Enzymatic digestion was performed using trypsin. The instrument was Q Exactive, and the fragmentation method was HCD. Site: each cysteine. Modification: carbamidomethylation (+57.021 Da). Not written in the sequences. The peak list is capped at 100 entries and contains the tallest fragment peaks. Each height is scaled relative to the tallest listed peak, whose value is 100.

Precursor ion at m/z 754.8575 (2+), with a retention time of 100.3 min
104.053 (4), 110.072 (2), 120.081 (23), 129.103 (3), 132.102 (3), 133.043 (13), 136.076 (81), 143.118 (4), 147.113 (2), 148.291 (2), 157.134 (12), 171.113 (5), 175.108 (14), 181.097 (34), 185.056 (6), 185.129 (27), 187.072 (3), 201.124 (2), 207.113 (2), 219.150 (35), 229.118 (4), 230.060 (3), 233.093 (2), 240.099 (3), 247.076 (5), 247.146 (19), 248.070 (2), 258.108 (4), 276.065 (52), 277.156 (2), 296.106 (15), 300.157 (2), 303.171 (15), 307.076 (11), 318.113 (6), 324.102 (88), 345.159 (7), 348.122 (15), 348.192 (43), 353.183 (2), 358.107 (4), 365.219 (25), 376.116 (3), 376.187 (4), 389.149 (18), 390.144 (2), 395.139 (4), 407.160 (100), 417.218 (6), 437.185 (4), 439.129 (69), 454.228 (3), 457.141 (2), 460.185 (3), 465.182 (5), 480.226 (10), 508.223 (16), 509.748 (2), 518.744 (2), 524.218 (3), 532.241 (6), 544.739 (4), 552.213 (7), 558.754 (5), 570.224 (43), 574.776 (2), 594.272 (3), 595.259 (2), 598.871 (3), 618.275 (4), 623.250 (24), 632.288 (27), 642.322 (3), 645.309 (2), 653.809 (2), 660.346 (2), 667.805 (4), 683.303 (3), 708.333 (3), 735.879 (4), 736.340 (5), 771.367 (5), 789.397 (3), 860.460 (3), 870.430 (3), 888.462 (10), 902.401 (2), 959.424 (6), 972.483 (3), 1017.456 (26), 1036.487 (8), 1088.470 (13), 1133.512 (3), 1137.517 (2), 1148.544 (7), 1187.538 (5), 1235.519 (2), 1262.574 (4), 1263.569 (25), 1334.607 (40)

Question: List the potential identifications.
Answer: FVEGAREVEMDAVG (0.99)

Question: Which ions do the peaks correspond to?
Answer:
a3 348.192
b12 1334.607
a2 219.150
b11^2 632.288
b11 1263.569
F immonium 120.081
b2 247.146
y2 175.108
b8 888.462
b10 1148.544
MDA internal 318.113
y11-NH3^2 558.754
EMD-H2O internal 358.107
M immonium 104.053
y12 1262.574
b12^2 667.805
b3 376.187
EGA internal 258.108
EMD internal 376.116
EGA-H2O internal 240.099
b7 789.397
b13-H2O^2 708.333
a8 860.460
b10^2 574.776
b6 660.346

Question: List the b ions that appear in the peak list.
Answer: b2, b3, b6, b7, b8, b10, b11 and b12.